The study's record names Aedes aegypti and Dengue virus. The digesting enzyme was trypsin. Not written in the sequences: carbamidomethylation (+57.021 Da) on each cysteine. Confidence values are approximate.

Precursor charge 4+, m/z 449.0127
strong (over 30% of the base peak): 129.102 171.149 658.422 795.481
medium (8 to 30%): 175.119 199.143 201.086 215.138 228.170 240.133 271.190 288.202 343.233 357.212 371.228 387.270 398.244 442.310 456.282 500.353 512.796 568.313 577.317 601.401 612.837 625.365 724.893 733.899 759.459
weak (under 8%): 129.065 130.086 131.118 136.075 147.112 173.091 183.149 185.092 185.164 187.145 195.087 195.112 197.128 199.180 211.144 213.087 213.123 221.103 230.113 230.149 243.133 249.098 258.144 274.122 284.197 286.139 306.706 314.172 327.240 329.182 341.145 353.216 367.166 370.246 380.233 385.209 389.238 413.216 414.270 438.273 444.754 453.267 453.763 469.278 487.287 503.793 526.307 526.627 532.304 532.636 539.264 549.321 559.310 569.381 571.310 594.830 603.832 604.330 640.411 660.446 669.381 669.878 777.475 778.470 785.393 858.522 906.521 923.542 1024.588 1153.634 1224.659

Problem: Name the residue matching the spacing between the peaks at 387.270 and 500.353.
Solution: Gap of 113.083 observed, consistent with residue mass 113.084 for leucine or isoleucine (L/I).

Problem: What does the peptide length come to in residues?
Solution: Residues: 16.

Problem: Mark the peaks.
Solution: a2 = 171.149, int AE-CO = 173.091, y1 = 175.119, int TI-CO = 187.145, int HG = 195.087, int TI-H2O = 197.128, b2 = 199.143, int AE = 201.086, int TI = 215.138, int VK = 228.170, int TQ = 230.113, int KE-CO = 230.149, int KE-H2O = 240.133, int EI = 243.133, int KE = 258.144, y2 = 288.202, int EIA = 314.172, b3 = 327.240, int KEI-H2O = 353.216, int VKE = 357.212, y3-NH3 = 370.246, int KEI = 371.228, y3 = 387.270, y7-H2O 2+ = 389.238, y7 2+ = 398.244, b4-H2O = 438.273, prec-NH3 4+ = 444.754, y8-H2O 2+ = 453.267, y8-NH3 2+ = 453.763, b4 = 456.282, y4 = 500.353, y9-H2O 2+ = 503.793, y9 2+ = 512.796, y14 3+ = 532.304, y14 3+ 13C = 532.636, b10 2+ = 568.313, y10 2+ = 577.317, y5 = 601.401, y11-H2O 2+ = 603.832, y11-H2O 2+ 13C = 604.330, y11 2+ = 612.837, y6 = 658.422, y12 2+ = 669.381, y12 2+ 13C = 669.878, y13-H2O 2+ = 724.893, y13 2+ = 733.899, y7-H2O = 777.475, y7 = 795.481, y8-NH3 = 906.521, y8 = 923.542, y9 = 1024.588, y10 = 1153.634, y11 = 1224.659

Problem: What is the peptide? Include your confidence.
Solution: VVKEIAETQHGTIVIR
Certainty: 99%

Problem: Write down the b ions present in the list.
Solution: b2, b3, b4 and b10.

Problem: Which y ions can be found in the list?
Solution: y1, y2, y3, y4, y5, y6, y7, y8, y9, y10, y11, y12, y13 and y14.